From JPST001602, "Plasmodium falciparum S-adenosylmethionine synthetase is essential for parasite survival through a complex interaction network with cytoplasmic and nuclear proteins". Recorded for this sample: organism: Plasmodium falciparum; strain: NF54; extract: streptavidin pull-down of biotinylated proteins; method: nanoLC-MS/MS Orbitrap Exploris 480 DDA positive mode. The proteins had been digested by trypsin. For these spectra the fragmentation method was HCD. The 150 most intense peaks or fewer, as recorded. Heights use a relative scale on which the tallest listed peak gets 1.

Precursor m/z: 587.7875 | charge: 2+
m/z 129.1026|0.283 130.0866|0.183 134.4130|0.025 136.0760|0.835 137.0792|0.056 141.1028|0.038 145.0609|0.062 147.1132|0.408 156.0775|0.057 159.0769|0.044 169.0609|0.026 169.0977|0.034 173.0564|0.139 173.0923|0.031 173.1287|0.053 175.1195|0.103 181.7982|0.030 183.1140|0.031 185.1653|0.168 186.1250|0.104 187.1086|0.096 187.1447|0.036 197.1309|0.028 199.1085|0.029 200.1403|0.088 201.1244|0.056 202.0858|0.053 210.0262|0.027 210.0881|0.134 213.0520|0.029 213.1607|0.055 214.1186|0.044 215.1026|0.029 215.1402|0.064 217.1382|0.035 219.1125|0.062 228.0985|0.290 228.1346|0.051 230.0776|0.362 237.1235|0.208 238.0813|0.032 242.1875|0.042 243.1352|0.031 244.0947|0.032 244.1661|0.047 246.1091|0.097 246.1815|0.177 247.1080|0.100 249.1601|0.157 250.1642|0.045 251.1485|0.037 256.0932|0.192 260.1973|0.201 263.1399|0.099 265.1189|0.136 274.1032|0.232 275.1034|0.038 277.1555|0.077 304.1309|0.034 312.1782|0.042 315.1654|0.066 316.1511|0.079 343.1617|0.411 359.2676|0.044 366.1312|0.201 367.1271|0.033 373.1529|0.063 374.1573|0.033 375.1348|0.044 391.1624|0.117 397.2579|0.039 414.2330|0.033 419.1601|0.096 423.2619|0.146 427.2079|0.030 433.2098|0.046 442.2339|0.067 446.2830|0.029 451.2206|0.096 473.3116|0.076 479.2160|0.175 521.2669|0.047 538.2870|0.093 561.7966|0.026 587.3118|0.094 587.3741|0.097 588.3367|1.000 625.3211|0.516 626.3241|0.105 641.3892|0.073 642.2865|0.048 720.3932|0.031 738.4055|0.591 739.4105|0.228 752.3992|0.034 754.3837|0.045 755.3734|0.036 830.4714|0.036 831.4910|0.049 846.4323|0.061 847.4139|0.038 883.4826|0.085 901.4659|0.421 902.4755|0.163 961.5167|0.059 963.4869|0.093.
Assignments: 129.1026 [y1-H2O], 130.0866 [y1-NH3], 136.0760 [imm Y], 137.0792 [imm Y 13C], 145.0609 [a2], 147.1132 [y1], 159.0769 [internal GT], 173.0564 [b2], 173.1287 [internal LS-CO], 183.1140 [internal LS-H2O], 201.1244 [internal LS], 237.1235 [internal TY-CO], 242.1875 [y2-H2O], 246.1091 [a3], 247.1080 [internal TY-H2O], 249.1601 [internal YL-CO], 250.1642 [internal YL-CO 13C], 256.0932 [b3-H2O], 260.1973 [y2], 265.1189 [internal TY], 274.1032 [b3], 275.1034 [b3 13C], 277.1555 [internal YL], 316.1511 [internal LSD], 366.1312 [internal SDY], 419.1601 [b4-H2O], 423.2619 [y3], 442.2339 [y7-H2O++], 479.2160 [internal YLSD], 521.2669 [y4-NH3], 538.2870 [y4], 625.3211 [y5], 626.3241 [y5 13C], 720.3932 [y6-H2O], 738.4055 [y6], 739.4105 [y6 13C], 901.4659 [y7], 902.4755 [y7 13C]
Best match: DGTYLSDYIK, 0.99
Mods: none | Molecular formula: C53H79N11O19 | Error: +4.3 ppm | Bonds covered: 8 of 9